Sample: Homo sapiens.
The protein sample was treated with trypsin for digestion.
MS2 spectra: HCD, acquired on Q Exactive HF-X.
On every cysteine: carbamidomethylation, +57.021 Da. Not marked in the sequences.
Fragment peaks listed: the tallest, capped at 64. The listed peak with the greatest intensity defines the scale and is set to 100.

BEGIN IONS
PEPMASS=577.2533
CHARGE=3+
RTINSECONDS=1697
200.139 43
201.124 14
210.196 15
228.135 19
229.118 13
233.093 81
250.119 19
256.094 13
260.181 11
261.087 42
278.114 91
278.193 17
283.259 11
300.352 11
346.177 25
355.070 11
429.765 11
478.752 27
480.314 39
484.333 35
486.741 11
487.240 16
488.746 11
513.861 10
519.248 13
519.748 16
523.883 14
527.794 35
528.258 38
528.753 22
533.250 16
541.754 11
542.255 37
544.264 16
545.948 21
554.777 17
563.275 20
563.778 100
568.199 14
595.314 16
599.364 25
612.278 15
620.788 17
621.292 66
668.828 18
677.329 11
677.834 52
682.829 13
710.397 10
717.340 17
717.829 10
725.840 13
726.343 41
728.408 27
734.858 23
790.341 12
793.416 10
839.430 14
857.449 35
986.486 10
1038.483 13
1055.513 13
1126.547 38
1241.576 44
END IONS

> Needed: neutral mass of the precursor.
Neutral mass: 1728.738 Da; formula: (m/z − 1.00728) × 3.

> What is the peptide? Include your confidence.
1. YNLDAS[Phospho]EEEDSNK[Label:2H(4)]K[Label:2H(4)] - 0.99

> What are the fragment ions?
283.259: y2
484.333: y4
599.364: y5
728.408: y6
857.449: y7
986.486: y8
278.114: b2
710.397: y6-H2O
839.430: y7-H2O
1055.513: y9-H3PO4
528.258: y9-H3PO4++
1126.547: y10-H3PO4
563.778: y10-H3PO4++
1241.576: y11-H3PO4
621.292: y11-H3PO4++
677.834: y12-H3PO4++
717.829: y12-H2O++
734.858: y13-H3PO4++
261.087: b2-NH3
250.119: a2
200.139: NL-CO internal
201.124: LD-CO internal
228.135: NL internal
229.118: LD internal

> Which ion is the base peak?
Identity of m/z 563.778: y10-H3PO4++ - the last 10 residues (ASEEEDSNKK), charge 2+ after loss of phosphoric acid.

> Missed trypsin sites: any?
The peptide contains none.

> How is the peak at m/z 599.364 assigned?
At m/z 599.364: y5, corresponding to the last 5 residues (DSNKK), charge 1+.